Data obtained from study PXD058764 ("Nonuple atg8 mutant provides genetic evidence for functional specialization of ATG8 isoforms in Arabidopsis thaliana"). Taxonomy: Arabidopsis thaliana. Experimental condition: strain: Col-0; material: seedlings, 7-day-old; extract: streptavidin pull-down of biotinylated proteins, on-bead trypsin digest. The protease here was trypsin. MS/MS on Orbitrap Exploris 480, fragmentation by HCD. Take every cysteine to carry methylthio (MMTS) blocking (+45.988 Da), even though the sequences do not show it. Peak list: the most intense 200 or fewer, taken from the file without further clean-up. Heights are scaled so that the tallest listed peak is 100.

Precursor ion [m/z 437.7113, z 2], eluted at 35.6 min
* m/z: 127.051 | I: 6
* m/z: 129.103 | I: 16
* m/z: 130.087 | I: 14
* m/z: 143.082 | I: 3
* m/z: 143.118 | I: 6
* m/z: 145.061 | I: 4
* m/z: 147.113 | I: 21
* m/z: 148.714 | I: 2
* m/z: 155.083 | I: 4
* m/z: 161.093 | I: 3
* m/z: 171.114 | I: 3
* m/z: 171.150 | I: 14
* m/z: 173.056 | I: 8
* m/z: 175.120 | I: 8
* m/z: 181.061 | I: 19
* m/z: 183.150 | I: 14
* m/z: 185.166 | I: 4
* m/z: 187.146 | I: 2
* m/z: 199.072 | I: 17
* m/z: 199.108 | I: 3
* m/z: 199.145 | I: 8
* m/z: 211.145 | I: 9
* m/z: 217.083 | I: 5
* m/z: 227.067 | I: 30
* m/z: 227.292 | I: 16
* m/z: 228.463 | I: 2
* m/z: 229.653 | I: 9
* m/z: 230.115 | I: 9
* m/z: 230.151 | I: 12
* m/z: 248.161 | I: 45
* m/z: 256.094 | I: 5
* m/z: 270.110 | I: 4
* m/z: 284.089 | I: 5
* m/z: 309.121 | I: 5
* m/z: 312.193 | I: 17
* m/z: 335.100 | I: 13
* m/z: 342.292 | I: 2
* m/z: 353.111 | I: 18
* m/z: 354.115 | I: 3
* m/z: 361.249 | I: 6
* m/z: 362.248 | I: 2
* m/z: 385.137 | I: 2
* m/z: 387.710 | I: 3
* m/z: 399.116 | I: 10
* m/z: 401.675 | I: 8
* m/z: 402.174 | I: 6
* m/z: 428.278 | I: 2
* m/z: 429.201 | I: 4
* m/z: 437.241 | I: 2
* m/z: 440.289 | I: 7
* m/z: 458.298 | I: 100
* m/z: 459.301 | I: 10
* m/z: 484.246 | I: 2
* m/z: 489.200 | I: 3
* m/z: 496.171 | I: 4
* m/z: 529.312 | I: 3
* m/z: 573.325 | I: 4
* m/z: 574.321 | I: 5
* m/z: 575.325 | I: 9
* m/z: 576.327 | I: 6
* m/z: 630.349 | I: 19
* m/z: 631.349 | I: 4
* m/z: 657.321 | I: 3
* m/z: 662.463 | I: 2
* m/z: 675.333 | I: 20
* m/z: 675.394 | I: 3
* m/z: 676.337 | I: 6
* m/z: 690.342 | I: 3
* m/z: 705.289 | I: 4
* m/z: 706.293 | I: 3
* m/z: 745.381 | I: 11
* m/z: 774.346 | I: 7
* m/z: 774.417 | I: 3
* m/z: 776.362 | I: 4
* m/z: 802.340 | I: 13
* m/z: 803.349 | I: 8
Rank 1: EDGDPLTK
Confidence: very strong
Modified residues: none | Theoretical neutral mass: 873.4080 Da | Mass error: +0.1 ppm | Cleavages seen: 7 of 7 | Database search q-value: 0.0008 | Precursor neutral mass: 873.408 Da | Order not shown by the fragments: none
Peak assignments: 129.103 (y1-H2O); 130.087 (y1-NH3); 145.061 (int DG-CO); 147.113 (y1); 173.056 (int DG); 183.150 (int PL-CO); 211.145 (int PL); 217.083 (a2); 227.067 (b2-H2O); 229.653 (y4^2); 230.151 (y2-H2O); 248.161 (y2); 270.110 (int GDP); 284.089 (b3-H2O); 312.193 (int PLT); 361.249 (y3); 385.137 (int DGDP); 399.116 (b4-H2O); 429.201 (prec-NH3^2); 440.289 (y4-H2O); 458.298 (y4); 459.301 (y4 M+1); 496.171 (b5-H2O); 573.325 (y5); 630.349 (y6); 631.349 (y6 M+1); 745.381 (y7)